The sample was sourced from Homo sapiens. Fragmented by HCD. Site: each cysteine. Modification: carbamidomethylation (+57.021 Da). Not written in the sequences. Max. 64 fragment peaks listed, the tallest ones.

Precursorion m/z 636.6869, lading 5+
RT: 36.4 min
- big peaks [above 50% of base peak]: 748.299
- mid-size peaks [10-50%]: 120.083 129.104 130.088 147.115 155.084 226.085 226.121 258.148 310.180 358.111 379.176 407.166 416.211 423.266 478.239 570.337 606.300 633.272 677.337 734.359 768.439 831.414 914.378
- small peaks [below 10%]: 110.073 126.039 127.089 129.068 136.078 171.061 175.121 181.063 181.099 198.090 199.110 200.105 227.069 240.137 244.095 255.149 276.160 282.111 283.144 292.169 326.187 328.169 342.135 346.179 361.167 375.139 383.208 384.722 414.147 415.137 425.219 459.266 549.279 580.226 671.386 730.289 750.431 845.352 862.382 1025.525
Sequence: [Carbamyl]-MLEGQLEAGEPKEGTHPEDPCPGAGAAMEK
Match confidence: strong, 90%
Other contenders: n/a
Modified residues: carbamylation on the N-terminus
Precursor mass error: -0.8 ppm
Observed mass: 3178.398 Da
Residues the ladder does not order: M1-C21, A27-M28
Peak labels: 147.115 is y1; 276.160 is y2; 478.239 is y4; 549.279 is y5; 606.300 is y6; 677.337 is y7; 734.359 is y8; 831.414 is y9; 416.211 is y9++; 129.104 is y1-H2O; 130.088 is y1-NH3; 258.148 is y2-H2O; 200.105 is internal-AGA; 226.121 is internal-PGA; 283.144 is internal-PGAG; 342.135 is internal-PED; 425.219 is internal-PGAGAA; 110.073 is H immonium